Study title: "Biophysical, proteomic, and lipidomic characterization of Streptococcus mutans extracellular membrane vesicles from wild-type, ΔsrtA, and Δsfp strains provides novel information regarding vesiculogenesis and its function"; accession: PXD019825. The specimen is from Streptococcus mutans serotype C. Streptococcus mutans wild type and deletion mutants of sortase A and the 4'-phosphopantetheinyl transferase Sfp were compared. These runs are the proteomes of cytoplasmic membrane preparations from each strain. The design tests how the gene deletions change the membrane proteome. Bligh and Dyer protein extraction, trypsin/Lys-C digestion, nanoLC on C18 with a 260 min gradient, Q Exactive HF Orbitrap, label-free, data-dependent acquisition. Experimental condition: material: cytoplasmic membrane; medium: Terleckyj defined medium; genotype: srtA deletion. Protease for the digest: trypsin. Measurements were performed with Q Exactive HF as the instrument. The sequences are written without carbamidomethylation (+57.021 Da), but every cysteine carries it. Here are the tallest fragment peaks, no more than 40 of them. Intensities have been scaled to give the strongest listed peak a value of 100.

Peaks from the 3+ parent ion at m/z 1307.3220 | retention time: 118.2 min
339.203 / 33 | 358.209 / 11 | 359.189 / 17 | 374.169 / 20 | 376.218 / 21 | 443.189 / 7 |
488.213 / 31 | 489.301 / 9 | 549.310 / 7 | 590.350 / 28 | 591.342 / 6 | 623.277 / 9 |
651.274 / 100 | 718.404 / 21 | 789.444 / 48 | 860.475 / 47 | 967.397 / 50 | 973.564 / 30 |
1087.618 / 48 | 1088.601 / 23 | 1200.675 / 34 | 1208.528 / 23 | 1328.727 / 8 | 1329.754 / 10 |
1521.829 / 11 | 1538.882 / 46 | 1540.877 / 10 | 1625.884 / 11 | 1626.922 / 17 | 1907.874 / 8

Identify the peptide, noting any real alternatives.
(pyro)-QYVNYMNAQLGIHQTYNTATSPLQLNLAAQTIQTK
Estimated confidence: 99%

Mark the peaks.
* 339.203 = internal PLQ
* 358.209 = y_3-H2O
* 359.189 = y_3-NH3
* 374.169 = b_3
* 376.218 = y_3
* 488.213 = b_4
* 489.301 = y_4
* 590.350 = y_5
* 623.277 = a_5
* 651.274 = b_5
* 718.404 = y_6
* 789.444 = y_7
* 860.475 = y_8
* 967.397 = b_8
* 973.564 = y_9
* 1087.618 = y_10
* 1200.675 = y_11
* 1208.528 = b_10
* 1328.727 = y_12
* 1538.882 = y_14
* 1907.874 = b_16

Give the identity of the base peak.
m/z 651.274 corresponds to b_5, i.e. the first 5 residues (QYVNY), charge 1+.

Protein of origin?
Glucosyltransferase-SI (gtfC, P13470), residues 308 to 342.

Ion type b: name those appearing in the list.
b3, b4, b5, b8, b10 and b16.

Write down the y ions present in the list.
y3, y4, y5, y6, y7, y8, y9, y10, y11, y12 and y14.